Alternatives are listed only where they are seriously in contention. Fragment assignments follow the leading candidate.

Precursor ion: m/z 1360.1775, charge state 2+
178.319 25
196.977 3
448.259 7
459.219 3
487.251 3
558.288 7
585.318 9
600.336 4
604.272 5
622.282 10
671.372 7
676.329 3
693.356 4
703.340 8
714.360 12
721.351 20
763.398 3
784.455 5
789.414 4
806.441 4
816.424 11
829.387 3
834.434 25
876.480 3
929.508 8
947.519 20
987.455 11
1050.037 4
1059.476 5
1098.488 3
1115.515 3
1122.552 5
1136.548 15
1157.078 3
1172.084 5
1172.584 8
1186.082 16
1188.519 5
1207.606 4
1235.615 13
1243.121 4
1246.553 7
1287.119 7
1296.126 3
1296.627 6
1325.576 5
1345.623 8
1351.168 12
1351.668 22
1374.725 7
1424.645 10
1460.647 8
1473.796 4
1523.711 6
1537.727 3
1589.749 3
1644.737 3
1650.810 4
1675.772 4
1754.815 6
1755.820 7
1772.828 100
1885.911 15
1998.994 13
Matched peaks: 448.26 = y4, 585.32 = y5 +H, 714.36 = y6 +E, 829.39 = y7 +D, 987.46 = y9 +GT, 1115.52 = y10 +Q, 1246.55 = y11 +M, 1345.62 = y12 +V, 1460.65 = y13 +D, 1675.77 = y15 +SK, 1772.83 = y16 +P, 1885.91 = y17 +L, 1998.99 = y18 +L, 1157.08 = y21²⁺ +SQV, 1207.61 = y22²⁺ +T, 1243.12 = y23²⁺ +A, 622.28 = b6, 721.35 = b7 +V, 834.43 = b8 +L, 947.52 = b9 +L, 1374.73 = b13, 1473.80 = b14 +V, 1136.55 = b21²⁺, 1186.08 = b22²⁺ +V, 1235.62 = b23²⁺ +V, 1287.12 = b24²⁺ +C, 1098.49 = y10-NH3, 1754.82 = y16-H2O, 604.27 = b6-H2O, 703.34 = b7-H2O, 816.42 = b8-H2O, 929.51 = b9-H2O, 693.36 = a7, 806.44 = a8, 1351.17 = precursor-H2O²⁺, 1351.67 = precursor-NH3²⁺, 1755.82 = y16-H2O isotope
Suggested sequence: YAATSQVLLPSKDVMQGTDEHVVCK
P(correct): 0.99
Molecular formula: C117H191N31O39S2 | Precursor mass error: +1.7 ppm | Share of listed intensity explained: 75% | Protein: Immunoglobulin heavy constant mu (IGHM, P01871) | Position in protein: 65-89 | Protein's organism: Homo sapiens | Neutral mass: 2718.340 Da | Residues whose order the peaks leave open: Y1-A2, S5-Q6, S11-K12, G17-T18

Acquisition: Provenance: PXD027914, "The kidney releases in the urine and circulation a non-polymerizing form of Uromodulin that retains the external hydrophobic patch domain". The specimen is from Homo sapiens. Experimental condition: method: Orbitrap Fusion Lumos, trypsin digest, EThcD. The protease here was trypsin. Method used for fragmentation: HCD.